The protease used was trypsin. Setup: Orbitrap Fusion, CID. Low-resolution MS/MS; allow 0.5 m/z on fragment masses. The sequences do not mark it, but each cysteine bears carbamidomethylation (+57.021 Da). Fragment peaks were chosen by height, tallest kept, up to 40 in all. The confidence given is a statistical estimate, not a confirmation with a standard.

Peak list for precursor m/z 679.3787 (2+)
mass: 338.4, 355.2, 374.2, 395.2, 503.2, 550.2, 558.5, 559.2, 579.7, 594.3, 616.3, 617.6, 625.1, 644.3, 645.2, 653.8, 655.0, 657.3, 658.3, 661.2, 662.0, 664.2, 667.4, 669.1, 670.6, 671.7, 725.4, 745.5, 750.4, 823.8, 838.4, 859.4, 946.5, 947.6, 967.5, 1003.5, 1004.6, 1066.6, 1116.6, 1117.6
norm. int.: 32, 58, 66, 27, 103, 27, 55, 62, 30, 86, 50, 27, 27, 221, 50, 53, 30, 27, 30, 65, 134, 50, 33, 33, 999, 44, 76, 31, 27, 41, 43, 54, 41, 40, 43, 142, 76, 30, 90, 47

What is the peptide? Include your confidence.
QLLGSNELEVQK - 99%

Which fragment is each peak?
670.6,precursor-18^2
1003.5,y9
503.2,y4
1116.6,y10
1004.6,y9+i
725.4,b7-17
374.2,y3
355.2,b3
859.4,y7
616.3,y5
1117.6,y10+i
967.5,b9-17
838.4,b8-17
946.5,y8
745.5,y6
1066.6,b10-17
395.2,b4-17

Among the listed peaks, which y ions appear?
y3, y4, y5, y6, y7, y8, y9 and y10.

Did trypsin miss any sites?
None.

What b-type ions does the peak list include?
b3.